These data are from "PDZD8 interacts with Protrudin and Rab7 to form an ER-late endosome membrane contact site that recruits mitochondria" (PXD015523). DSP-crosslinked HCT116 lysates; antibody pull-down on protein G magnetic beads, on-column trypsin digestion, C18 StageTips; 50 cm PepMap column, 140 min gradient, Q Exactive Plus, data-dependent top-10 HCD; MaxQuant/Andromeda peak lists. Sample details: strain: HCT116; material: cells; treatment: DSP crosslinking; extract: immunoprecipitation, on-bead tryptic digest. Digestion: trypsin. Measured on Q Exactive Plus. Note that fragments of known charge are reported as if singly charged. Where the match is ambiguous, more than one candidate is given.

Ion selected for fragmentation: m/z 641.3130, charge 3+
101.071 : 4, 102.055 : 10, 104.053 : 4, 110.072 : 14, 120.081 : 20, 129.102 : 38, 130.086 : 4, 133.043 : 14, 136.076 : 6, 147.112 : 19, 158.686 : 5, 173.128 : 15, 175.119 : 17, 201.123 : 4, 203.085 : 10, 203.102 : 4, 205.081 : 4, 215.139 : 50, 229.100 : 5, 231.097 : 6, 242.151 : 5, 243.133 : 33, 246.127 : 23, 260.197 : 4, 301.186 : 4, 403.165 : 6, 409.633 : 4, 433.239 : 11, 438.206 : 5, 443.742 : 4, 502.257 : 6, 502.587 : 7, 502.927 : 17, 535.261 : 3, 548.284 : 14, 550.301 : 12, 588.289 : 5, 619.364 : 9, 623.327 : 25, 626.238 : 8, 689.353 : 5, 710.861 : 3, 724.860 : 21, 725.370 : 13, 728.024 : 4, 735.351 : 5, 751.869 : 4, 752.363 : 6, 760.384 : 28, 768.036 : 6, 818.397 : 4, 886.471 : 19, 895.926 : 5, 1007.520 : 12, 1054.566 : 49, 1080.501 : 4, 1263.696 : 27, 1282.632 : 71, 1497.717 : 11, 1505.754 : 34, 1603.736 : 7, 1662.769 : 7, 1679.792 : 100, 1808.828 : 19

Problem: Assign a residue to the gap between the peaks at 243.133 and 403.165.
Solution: The residue mass of cysteine (C) with carbamidomethylation is 160.031, which matches the gap of 160.032.

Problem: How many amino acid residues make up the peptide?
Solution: It contains 17 residues.

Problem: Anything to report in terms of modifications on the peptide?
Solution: Yes, the peptide has carbamidomethylation on C3.

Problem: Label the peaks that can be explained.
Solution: 147.112 = y1, 548.284 = y4, 886.471 = y7, 443.742 = y7(2+), 1054.566 = y9, 689.353 = y12(2+), 724.860 = y13(2+), 760.384 = y14(2+), 1679.792 = y15, 1808.828 = y16, 243.133 = b2, 403.165 = b3, 129.102 = y1-H2O, 130.086 = y1-NH3, 751.869 = y14-NH3(2+), 1662.769 = y15-NH3, 895.926 = y16-H2O(2+), 215.139 = a2, 173.128 = int(IS-CO), 201.123 = int(IS), 242.151 = int(QI), 101.071 = imm(Q), 102.055 = imm(E), 110.072 = imm(H), 133.043 = imm(C(cam))

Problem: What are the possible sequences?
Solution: LEC[Carbamidomethyl]AAEGHPAPQISWQK
Match probability: 99%